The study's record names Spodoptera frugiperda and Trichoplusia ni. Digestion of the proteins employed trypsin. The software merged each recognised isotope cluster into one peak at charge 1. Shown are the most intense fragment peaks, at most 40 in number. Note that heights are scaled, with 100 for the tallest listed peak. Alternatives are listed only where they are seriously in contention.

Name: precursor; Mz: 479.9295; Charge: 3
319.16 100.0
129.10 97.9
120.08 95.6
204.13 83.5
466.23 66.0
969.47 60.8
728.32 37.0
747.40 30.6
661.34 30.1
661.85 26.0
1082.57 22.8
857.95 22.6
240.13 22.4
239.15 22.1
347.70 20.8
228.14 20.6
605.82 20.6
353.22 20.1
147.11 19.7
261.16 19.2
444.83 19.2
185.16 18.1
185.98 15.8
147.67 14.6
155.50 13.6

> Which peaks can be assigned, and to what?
[(147.11, "y1 +K"), (204.13, "y2 +G"), (319.16, "y3 +N[+0.9840]"), (466.23, "y4 +F"), (728.32, "y6 +DF"), (969.47, "y8 +LQ"), (605.82, "y10^2+ +KL"), (228.14, "b2 +VQ"), (129.10, "y1-H2O"), (661.34, "y11-NH3^2+"), (120.08, "F immonium")]

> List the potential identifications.
#1 VQKLLQDFFN[+0.9840]GK (99%)

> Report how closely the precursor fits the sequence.
A theoretical m/z of 479.9294 puts the error at +0.2 ppm.

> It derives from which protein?
Heat shock 70 kDa protein cognate 4 (SFRICE003522.2, A0A2H1WFA2, Spodoptera frugiperda), residues 347 to 358 (other genes whose proteins hold it: 2).